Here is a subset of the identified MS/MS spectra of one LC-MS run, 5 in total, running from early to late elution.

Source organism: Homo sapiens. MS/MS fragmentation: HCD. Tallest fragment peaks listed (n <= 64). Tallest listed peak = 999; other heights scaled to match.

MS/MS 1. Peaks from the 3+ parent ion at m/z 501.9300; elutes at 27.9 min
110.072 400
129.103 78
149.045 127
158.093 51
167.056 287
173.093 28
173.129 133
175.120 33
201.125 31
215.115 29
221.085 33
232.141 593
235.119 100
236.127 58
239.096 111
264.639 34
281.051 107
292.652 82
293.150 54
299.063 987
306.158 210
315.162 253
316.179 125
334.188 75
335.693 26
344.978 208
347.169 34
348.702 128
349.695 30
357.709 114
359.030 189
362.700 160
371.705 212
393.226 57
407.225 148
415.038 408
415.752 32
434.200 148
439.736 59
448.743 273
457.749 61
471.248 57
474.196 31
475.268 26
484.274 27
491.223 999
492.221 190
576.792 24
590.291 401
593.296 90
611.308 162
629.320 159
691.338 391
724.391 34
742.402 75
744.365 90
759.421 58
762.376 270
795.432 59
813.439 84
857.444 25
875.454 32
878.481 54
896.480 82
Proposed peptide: HPVHGTLATVGSDGR
Estimated probability: 0.99
Chemical formula: C63H102N22O21; Error: +6.1 ppm; Taxon: Homo sapiens
Fragment matches:
175.120  y1
232.141  y2
347.169  y3
434.200  y4
491.223  y5
590.291  y6
691.338  y7
762.376  y8
875.454  y9
235.119  b2
334.188  b3
471.248  b4
236.127  b4 2+
264.639  b5 2+
629.320  b6
315.162  b6 2+
742.402  b7
371.705  b7 2+
813.439  b8
407.225  b8 2+
457.749  b9 2+
158.093  y1-NH3
215.115  y2-NH3
474.196  y5-NH3
744.365  y8-H2O
857.444  y9-H2O
576.792  y12-H2O 2+
316.179  b3-H2O
611.308  b6-H2O
306.158  b6-H2O 2+
724.391  b7-H2O
362.700  b7-H2O 2+
795.432  b8-H2O
896.480  b9-H2O
448.743  b9-H2O 2+
173.093  AT internal
173.129  TV-CO internal
201.125  TV internal
110.072  imm H

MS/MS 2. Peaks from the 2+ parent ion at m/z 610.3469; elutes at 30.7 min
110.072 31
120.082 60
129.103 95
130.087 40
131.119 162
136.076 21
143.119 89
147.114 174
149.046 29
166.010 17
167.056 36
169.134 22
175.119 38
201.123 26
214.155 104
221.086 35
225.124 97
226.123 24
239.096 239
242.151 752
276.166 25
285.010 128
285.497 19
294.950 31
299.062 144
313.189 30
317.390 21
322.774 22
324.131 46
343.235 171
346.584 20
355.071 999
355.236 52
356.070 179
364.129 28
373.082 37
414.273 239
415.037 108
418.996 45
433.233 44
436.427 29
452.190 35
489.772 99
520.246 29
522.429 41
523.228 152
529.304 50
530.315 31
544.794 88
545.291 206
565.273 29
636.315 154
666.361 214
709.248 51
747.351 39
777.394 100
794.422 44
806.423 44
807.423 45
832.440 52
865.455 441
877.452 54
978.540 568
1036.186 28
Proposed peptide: IQIAQHDAPVK
Estimated probability: 0.99
Chemical formula: C54H90N16O16; Error: +5.9 ppm; Taxon: Homo sapiens
Fragment matches:
147.114  y1
343.235  y3
414.273  y4
529.304  y5
666.361  y6
794.422  y7
865.455  y8
433.233  y8 2+
978.540  y9
489.772  y9 2+
242.151  b2
355.236  b3
806.423  b7
877.452  b8
129.103  y1-H2O
130.087  y1-NH3
777.394  y7-NH3
544.794  y10-H2O 2+
545.291  y10-NH3 2+
225.124  b2-NH3
214.155  a2
313.189  QIA internal
324.131  HDA internal
452.190  AQHD internal
110.072  imm H
807.423  b7 13C

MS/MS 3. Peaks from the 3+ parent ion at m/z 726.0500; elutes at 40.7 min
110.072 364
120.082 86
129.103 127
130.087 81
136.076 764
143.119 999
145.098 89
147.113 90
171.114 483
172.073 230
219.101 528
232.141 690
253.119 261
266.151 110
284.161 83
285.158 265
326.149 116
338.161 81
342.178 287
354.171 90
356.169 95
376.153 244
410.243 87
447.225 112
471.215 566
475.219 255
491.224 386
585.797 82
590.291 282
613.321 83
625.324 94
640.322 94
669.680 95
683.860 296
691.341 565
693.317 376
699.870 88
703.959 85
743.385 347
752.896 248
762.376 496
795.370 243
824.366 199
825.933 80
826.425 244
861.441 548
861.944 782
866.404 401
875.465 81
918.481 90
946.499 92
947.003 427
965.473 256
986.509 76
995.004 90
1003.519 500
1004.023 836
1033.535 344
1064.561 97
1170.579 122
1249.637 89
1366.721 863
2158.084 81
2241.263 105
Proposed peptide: AVNGIAFHPVHGTLATVGSDGR
Estimated probability: 0.99
Chemical formula: C95H150N30O29; Error: +4.4 ppm; Taxon: Homo sapiens
Fragment matches:
232.141  y2
491.224  y5
590.291  y6
691.341  y7
762.376  y8
875.465  y9
1033.535  y11
1170.579  y12
585.797  y12 2+
1366.721  y14
683.860  y14 2+
825.933  y16 2+
861.441  y17 2+
946.499  y19 2+
1003.519  y20 2+
171.114  b2
285.158  b3
342.178  b4
743.385  y15-H2O 2+
995.004  y20-NH3 2+
143.119  a2
172.073  NG internal
110.072  imm H
120.082  imm F
861.944  y17 2+ 13C
1004.023  y20 2+ 13C

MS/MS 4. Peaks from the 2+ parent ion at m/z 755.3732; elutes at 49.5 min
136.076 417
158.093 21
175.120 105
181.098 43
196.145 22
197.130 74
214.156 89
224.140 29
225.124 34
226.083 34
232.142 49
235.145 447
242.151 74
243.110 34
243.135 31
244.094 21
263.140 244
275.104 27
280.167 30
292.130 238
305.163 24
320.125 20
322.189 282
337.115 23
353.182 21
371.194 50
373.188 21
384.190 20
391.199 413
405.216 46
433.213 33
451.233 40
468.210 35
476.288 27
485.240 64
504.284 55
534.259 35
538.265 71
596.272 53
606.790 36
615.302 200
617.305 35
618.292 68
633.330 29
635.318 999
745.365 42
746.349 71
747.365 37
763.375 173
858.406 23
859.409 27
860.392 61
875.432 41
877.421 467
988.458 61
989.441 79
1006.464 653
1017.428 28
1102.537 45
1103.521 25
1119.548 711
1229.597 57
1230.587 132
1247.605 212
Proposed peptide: VYQLENQPSEFR
Estimated probability: 0.99
Chemical formula: C67H100N18O22; Error: +3.9 ppm; Taxon: Homo sapiens
Fragment matches:
175.120  y1
322.189  y2
451.233  y3
538.265  y4
635.318  y5
763.375  y6
877.421  y7
1006.464  y8
1119.548  y9
1247.605  y10
263.140  b2
391.199  b3
504.284  b4
633.330  b5
747.365  b6
875.432  b7
158.093  y1-NH3
305.163  y2-NH3
617.305  y5-H2O
618.292  y5-NH3
745.365  y6-H2O
746.349  y6-NH3
859.409  y7-H2O
860.392  y7-NH3
988.458  y8-H2O
989.441  y8-NH3
1229.597  y10-H2O
1230.587  y10-NH3
373.188  b3-H2O
858.406  b7-NH3
235.145  a2
476.288  a4
214.156  QL-CO internal
225.124  LE-H2O internal
226.083  EN-H2O internal
242.151  QL internal
243.110  NQ internal
243.135  LE internal
244.094  EN internal
292.130  YQ internal
353.182  QLE-H2O internal
371.194  QLE internal
405.216  YQL internal
485.240  QLEN internal
534.259  YQLE internal
136.076  imm Y

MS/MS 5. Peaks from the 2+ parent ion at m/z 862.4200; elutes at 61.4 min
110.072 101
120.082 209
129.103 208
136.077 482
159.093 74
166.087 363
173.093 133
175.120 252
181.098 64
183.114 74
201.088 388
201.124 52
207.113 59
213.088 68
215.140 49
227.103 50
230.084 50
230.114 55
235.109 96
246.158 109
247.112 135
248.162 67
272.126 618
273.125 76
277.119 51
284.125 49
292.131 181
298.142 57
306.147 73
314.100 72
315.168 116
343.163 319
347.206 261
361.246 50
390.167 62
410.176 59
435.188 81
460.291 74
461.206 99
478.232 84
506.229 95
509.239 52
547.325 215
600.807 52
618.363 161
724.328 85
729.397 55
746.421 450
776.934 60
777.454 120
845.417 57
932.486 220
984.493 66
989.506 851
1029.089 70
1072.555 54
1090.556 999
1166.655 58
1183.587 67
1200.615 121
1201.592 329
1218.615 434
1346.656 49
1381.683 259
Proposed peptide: AEAAYQTGADQASITAR
Estimated probability: 0.99
Chemical formula: C71H114N22O28; Error: +4.7 ppm; Taxon: Homo sapiens
Fragment matches:
175.120  y1
246.158  y2
347.206  y3
460.291  y4
547.325  y5
618.363  y6
746.421  y7
932.486  y9
989.506  y10
1090.556  y11
1218.615  y12
1381.683  y13
201.088  b2
272.126  b3
343.163  b4
506.229  b5
729.397  y7-NH3
1072.555  y11-H2O
1200.615  y12-H2O
1201.592  y12-NH3
600.807  y12-H2O 2+
173.093  a2
315.168  a4
478.232  a5
183.114  SI-H2O internal
201.124  SI internal
207.113  AY-CO internal
215.140  IT internal
230.114  QT internal
235.109  AY internal
292.131  YQ internal
306.147  AAY internal
435.188  EAAY internal
136.077  imm Y